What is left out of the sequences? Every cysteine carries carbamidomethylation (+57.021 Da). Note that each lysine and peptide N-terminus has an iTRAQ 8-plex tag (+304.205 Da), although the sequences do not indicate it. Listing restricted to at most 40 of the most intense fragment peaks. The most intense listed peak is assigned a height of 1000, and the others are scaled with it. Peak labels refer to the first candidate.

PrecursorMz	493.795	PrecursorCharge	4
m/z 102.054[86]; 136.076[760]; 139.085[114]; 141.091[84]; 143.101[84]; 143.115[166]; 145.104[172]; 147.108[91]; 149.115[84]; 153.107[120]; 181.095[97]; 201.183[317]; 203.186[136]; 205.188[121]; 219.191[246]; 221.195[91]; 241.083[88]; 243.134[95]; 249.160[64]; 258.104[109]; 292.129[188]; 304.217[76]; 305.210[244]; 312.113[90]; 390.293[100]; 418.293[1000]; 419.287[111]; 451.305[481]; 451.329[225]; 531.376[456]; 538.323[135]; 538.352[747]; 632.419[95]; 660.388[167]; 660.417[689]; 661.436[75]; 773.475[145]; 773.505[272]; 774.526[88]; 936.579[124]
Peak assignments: 102.054 is immonium E, 136.076 is immonium Y, 243.134 is int(IE), 292.129 is int(YQ), 305.210 is cleaved tag, 390.293 is a1, 418.293 is b1, 531.376 is b2, 538.352 is y2, 632.419 is a3, 660.417 is b3, 773.505 is b4, 936.579 is b5
Candidate peptides:
  LIELYQEAGISK (prob. 99%)
Modified residues: only the fixed ones | Calculated mass: 1971.1502 Da | From protein: Transaldolase (TALDO1, A0ABI7W701) | Position in protein: 125-136 | Observed mass: 1971.151 Da

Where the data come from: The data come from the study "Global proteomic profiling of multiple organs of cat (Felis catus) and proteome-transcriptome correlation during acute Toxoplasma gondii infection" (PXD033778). Sample: Felis catus. Sample conditions: time: 7 days post-infection. The protease here was trypsin. Instrument for these spectra: TripleTOF 5600.